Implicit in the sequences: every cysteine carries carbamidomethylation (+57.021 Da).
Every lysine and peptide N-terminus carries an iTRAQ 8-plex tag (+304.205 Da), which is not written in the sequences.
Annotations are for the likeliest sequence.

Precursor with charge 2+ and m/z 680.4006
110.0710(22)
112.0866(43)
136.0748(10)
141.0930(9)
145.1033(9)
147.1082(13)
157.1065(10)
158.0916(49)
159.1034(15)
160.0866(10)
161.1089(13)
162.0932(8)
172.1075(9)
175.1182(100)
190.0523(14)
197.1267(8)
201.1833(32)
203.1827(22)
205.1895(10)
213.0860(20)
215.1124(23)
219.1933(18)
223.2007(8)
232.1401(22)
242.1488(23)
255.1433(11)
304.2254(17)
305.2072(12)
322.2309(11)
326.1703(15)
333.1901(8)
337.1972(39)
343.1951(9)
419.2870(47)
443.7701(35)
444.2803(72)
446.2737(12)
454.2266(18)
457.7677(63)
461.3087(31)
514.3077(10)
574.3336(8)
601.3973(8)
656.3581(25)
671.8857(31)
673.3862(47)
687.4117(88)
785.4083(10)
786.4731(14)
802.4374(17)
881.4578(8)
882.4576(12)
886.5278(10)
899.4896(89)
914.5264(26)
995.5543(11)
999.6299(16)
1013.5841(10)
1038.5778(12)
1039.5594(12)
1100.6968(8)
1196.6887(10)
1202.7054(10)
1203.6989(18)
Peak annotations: [(112.0866, "R-NH3 immonium"), (157.1065, "y1-H2O"), (158.0916, "y1-NH3"), (175.1182, "y1"), (213.0860, "int(PD)"), (215.1124, "y2-NH3"), (232.1401, "y2"), (242.1488, "int(LQ)"), (305.2072, "cleaved tag"), (326.1703, "int(PDL)"), (333.1901, "y3"), (343.1951, "int(QLT)"), (446.2737, "y4"), (454.2266, "int(PDLQ)"), (457.7677, "b5^2"), (461.3087, "b1"), (514.3077, "b6^2"), (574.3336, "y5"), (656.3581, "b3-NH3"), (671.8857, "prec-NH3^2"), (673.3862, "b3"), (687.4117, "y6"), (785.4083, "y7-NH3"), (786.4731, "b4"), (802.4374, "y7"), (881.4578, "y8-H2O"), (882.4576, "y8-NH3"), (886.5278, "a5"), (899.4896, "y8"), (914.5264, "b5")]
Best candidate: RPDLQLTGR
Assignment confidence: near certain
Mods: only the fixed ones
Elemental formula: C51[13C]7H102N19[15N]O17
Monoisotopic mass: 1358.7937 Da
Mass error: -5.2 ppm
Explained intensity: 60%
Backbone bonds with an ion: 8 of 8
Neutral mass: 1358.787 Da
Order not shown by the fragments: none

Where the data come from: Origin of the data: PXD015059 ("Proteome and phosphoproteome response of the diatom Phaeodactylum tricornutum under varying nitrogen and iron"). Source species: Phaeodactylum tricornutum. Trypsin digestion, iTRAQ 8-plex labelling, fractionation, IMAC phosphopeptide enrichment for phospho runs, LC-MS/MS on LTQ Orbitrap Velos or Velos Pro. Recorded for this sample: material: cells; fraction: fraction 2. What were the spectra measured on? LTQ Orbitrap Velos.